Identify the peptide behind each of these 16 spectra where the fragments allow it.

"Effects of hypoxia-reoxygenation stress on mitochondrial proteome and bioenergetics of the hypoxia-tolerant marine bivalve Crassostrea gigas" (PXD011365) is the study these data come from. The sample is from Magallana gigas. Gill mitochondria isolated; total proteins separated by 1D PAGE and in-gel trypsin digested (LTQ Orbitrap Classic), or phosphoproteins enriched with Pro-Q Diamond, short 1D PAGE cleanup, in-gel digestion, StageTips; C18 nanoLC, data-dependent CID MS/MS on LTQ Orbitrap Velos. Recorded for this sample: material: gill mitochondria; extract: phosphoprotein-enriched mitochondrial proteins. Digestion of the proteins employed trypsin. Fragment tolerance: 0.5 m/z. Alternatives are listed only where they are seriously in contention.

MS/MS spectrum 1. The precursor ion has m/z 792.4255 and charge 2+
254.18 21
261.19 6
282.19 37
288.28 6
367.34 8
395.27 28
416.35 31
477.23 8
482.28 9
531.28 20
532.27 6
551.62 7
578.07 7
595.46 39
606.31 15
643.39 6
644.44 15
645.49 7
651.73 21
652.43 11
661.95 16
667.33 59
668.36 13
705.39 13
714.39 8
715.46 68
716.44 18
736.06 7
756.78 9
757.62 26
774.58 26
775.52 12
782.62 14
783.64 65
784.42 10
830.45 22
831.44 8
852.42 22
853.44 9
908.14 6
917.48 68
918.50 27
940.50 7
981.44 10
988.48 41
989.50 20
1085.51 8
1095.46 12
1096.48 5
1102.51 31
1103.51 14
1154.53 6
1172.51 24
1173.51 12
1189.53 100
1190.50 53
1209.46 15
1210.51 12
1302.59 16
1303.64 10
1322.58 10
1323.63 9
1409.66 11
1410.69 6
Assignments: no assignments
Suggested sequence: none found

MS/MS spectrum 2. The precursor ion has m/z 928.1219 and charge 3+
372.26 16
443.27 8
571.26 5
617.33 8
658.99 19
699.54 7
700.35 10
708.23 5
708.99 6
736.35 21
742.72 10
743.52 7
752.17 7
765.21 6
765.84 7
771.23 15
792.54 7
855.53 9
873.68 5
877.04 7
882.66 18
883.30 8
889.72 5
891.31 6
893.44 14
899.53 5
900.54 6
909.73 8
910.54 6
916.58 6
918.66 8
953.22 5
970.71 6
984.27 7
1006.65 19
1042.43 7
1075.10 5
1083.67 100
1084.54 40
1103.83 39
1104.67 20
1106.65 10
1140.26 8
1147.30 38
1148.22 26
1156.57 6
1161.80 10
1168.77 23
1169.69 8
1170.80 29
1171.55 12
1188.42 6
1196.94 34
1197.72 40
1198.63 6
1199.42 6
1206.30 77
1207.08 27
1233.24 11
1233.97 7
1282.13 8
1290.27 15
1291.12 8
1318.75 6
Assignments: no assignments
Suggested sequence: unassigned

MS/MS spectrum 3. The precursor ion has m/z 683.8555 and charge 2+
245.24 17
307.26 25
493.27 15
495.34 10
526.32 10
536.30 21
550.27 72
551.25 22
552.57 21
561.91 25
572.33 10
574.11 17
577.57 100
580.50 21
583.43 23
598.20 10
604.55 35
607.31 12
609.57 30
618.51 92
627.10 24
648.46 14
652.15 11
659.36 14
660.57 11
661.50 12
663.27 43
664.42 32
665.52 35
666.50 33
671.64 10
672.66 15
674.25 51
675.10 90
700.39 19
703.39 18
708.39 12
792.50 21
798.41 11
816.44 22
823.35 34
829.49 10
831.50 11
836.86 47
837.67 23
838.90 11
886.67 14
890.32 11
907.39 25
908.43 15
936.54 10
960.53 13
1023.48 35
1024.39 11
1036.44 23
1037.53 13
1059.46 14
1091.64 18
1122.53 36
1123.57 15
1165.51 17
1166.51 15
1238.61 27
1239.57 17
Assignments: 245.24 = y2 +LL, 703.39 = y6, 831.50 = y7 +K, 960.53 = y8 +E, 1091.64 = y9 +M, 1238.61 = y10 +F, 536.30 = b4, 890.32 = b7 +KPE, 1122.53 = b9 +TM, 618.51 = b10²⁺ +L, 675.10 = parent-H2O²⁺, 1123.57 = b9 iso1, 1239.57 = y10 iso1
Suggested sequence: KFMEKPETMLL
Conf.: fairly high
Alternative assignments: n/a
Mods: none
Theoretical neutral mass: 1365.7036 Da

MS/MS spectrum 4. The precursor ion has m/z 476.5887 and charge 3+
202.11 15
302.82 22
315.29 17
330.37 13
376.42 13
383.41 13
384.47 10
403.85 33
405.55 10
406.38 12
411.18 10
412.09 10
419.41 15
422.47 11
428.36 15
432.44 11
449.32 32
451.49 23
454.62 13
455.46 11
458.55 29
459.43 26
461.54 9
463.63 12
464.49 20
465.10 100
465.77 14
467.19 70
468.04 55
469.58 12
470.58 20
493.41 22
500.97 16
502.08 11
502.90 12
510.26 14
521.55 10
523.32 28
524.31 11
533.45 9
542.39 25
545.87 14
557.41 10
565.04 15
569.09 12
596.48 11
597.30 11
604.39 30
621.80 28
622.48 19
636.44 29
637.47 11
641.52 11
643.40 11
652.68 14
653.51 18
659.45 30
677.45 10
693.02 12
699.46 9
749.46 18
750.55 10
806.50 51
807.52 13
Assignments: no assignments
Suggested sequence: no confident match

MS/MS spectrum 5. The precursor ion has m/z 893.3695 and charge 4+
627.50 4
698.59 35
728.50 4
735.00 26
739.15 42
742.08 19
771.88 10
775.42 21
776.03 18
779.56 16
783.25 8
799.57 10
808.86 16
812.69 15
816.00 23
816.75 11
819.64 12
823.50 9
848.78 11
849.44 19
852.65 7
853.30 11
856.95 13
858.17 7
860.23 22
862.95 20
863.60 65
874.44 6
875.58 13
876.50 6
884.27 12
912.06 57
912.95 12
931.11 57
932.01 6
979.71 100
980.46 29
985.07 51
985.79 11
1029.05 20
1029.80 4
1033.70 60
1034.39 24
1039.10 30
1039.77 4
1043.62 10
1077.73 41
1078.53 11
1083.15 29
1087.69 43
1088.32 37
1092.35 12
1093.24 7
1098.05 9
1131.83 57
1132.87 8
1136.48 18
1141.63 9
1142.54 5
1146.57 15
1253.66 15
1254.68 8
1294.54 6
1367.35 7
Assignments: no assignments
Suggested sequence: none found

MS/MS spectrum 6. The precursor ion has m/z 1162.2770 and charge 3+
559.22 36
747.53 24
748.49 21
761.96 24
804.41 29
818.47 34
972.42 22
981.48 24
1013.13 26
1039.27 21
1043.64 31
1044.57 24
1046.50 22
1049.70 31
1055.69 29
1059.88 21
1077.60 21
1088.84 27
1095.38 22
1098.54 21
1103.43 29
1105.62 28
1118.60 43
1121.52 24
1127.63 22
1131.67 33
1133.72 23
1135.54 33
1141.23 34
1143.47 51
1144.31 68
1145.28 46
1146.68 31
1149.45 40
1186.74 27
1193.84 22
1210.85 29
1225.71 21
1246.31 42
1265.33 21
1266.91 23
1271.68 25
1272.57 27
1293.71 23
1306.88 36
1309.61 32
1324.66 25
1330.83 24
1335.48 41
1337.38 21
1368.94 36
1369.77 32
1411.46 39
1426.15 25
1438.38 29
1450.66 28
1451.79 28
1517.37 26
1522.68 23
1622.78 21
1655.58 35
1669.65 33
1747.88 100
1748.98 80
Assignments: no assignments
Suggested sequence: no reliable match

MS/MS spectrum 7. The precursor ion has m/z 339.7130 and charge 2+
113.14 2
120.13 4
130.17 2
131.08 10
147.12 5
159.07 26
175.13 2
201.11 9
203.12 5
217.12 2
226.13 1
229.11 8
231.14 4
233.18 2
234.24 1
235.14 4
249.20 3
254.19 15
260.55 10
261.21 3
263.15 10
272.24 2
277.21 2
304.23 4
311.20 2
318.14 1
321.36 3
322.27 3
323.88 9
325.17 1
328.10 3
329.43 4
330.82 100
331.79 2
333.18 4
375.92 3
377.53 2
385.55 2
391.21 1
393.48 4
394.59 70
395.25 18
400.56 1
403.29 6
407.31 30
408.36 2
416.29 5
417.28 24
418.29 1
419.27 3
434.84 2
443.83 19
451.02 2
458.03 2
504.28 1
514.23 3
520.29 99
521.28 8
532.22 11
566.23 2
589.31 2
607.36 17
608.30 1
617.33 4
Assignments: no assignments
Suggested sequence: unknown

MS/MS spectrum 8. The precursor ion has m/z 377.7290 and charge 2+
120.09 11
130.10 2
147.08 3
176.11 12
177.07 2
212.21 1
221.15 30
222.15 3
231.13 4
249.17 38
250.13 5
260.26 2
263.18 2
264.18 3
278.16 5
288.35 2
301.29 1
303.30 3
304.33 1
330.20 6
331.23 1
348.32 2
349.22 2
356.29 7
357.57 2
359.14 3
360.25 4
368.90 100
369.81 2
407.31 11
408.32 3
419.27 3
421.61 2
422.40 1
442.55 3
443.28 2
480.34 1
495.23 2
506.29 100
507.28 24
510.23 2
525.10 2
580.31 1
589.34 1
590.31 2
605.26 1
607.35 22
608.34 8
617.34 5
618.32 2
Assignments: no assignments
Suggested sequence: unidentified

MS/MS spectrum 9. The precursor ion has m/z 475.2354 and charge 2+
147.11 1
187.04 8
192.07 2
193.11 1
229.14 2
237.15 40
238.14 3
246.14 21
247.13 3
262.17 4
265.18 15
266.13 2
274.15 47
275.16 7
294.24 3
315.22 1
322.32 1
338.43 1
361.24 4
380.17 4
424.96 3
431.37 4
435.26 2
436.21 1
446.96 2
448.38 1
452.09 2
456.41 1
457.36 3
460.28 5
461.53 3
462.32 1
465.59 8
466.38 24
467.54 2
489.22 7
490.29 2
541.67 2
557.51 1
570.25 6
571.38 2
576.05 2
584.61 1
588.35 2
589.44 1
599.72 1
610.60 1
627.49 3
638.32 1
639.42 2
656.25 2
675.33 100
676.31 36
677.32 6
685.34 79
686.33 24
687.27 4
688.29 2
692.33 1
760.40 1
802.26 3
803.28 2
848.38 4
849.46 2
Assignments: 294.24 = y2 +FK, 570.25 = y4 +YL, 685.34 = y5 +D, 848.38 = y6 +Y, 265.18 = b2 +TY, 380.17 = b3 +D, 237.15 = a2, 466.38 = parent-H2O²⁺, 571.38 = y4 iso1, 686.33 = y5 iso1, 849.46 = y6 iso1
Suggested sequence: TYDYLFK
Conf.: medium
Alternative assignments: n/a

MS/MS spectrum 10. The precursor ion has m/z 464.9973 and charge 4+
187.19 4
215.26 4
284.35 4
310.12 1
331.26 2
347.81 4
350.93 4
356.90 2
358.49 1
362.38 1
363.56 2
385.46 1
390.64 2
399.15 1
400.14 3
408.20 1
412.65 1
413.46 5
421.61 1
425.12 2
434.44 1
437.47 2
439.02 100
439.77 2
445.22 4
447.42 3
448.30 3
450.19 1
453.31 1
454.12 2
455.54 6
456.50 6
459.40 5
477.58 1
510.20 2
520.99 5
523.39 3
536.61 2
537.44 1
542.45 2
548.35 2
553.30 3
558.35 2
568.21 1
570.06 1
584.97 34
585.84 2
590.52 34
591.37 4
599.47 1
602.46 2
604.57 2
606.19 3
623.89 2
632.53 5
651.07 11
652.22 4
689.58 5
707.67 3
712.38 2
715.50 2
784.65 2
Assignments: 331.26 = y2 +RR, 439.02 = y8²⁺ or b11-H2O²⁺
Suggested sequence: AAGKGIPGAGNSGSLNSSRR
Conf.: low
Alternative assignments: n/a

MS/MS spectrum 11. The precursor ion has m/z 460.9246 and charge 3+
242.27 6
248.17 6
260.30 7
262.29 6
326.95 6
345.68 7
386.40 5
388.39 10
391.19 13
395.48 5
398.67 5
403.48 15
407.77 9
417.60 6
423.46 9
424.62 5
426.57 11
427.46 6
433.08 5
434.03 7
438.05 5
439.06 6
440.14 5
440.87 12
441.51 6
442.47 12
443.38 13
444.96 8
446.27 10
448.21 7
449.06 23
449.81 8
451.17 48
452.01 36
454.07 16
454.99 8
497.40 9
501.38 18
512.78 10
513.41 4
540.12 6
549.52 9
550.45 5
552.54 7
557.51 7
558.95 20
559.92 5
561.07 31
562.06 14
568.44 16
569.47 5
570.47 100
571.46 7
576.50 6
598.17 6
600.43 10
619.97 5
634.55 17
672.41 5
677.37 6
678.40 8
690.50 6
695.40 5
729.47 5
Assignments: no assignments
Suggested sequence: unassigned

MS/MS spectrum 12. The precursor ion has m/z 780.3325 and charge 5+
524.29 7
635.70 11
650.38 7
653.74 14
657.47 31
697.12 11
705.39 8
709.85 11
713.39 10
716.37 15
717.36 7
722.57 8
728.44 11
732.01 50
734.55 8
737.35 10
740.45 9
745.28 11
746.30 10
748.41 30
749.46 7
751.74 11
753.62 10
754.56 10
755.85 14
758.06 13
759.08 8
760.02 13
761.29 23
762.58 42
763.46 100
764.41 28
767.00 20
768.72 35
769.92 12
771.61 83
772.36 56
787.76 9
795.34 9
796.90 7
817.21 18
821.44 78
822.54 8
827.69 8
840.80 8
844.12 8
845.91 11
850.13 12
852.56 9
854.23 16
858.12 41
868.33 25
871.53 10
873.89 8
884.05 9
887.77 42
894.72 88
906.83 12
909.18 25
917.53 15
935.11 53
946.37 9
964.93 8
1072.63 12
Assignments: no assignments
Suggested sequence: no peptide assigned

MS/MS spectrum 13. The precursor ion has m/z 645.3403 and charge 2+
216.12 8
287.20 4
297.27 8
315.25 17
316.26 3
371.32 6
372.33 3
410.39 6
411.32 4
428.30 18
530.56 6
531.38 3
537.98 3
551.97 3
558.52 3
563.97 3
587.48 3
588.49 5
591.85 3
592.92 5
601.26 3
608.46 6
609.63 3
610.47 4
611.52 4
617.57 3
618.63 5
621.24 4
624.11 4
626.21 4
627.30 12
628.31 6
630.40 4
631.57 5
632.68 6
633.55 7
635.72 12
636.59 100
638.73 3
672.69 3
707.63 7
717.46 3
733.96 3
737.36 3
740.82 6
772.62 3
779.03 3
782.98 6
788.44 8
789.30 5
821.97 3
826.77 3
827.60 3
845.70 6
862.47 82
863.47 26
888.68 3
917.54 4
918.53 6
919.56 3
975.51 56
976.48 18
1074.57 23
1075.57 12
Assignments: 862.47 = y7, 975.51 = y8 +L, 1074.57 = y9 +V, 216.12 = b2 +NT, 315.25 = b3 +V, 428.30 = b4 +L, 297.27 = b3-H2O, 287.20 = a3, 636.59 = parent-H2O²⁺, 863.47 = y7 iso1, 976.48 = y8 iso1, 1075.57 = y9 iso1
Suggested sequence: NTVLPNFVEEK
Conf.: medium
Alternative assignments: n/a

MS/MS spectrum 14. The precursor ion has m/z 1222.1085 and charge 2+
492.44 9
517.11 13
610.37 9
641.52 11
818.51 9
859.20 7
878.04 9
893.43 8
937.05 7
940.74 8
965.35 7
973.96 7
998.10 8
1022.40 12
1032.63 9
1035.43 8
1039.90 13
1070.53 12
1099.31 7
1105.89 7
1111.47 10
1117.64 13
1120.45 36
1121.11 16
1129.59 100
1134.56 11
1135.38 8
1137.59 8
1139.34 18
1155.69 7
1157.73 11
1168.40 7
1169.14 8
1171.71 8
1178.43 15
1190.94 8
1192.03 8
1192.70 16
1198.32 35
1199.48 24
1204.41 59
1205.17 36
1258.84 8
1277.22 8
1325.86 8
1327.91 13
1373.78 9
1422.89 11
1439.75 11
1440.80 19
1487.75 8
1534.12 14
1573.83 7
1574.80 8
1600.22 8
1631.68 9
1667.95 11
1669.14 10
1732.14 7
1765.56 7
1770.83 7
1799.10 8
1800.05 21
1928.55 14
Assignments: 517.11 = y5, 1117.64 = y10, 1373.78 = y12 +QQ, 1573.83 = y14 +SL, 641.52 = b6, 1070.53 = b10, 1198.32 = b11 +Q, 1439.75 = b13 +QL, 1667.95 = b15 +DL, 1799.10 = b16 +M, 1770.83 = a16, 1199.48 = b11 iso1, 1574.80 = y14 iso1, 1669.14 = b15 iso1
Suggested sequence: ENLGQVQTSLQQLDLMQTQTPA
Conf.: fairly high
Alternative assignments: n/a
Mods: none
Theoretical neutral mass: 2442.2061 Da

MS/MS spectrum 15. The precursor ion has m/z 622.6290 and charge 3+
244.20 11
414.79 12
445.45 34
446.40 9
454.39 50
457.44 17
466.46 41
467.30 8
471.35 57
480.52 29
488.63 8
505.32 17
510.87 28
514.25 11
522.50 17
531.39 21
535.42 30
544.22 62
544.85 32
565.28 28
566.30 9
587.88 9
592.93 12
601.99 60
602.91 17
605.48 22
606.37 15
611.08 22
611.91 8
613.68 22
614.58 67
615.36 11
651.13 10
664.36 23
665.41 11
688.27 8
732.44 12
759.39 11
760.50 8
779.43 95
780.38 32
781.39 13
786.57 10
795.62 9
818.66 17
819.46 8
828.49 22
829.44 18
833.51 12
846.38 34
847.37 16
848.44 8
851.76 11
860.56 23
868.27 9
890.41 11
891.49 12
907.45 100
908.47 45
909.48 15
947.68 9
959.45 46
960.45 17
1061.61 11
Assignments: 565.28 = y5, 664.36 = y6 +V, 779.43 = y7 +D, 907.45 = y8 +Q, 454.39 = y8²⁺, 510.87 = y9²⁺ +I, 818.66 = y15²⁺, 868.27 = y16²⁺ +V, 688.27 = b6, 846.38 = b8 +AS, 959.45 = b9 +I, 480.52 = b9²⁺, 544.22 = b10²⁺ +Q, 601.99 = b11²⁺ +D, 860.56 = b16²⁺, 890.41 = y8-NH3, 414.79 = b8-H2O²⁺, 471.35 = b9-H2O²⁺, 535.42 = b10-H2O²⁺, 592.93 = b11-H2O²⁺, 759.39 = b7 or b14²⁺, 566.30 = y5 iso1, 665.41 = y6 iso1, 780.38 = y7 iso1, 847.37 = b8 iso1, 908.47 = y8 iso1, 960.45 = b9 iso1
Suggested sequence: MVERGDASIQDVDTAMK
Conf.: high
Alternative assignments: n/a
Mods: none
Theoretical neutral mass: 1864.8659 Da

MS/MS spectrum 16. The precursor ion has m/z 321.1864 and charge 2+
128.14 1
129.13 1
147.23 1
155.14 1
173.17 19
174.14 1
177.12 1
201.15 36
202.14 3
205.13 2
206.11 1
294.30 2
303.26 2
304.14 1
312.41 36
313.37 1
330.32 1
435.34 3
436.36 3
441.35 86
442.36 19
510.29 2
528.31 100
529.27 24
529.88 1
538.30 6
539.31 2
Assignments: no assignments
Suggested sequence: no peptide assigned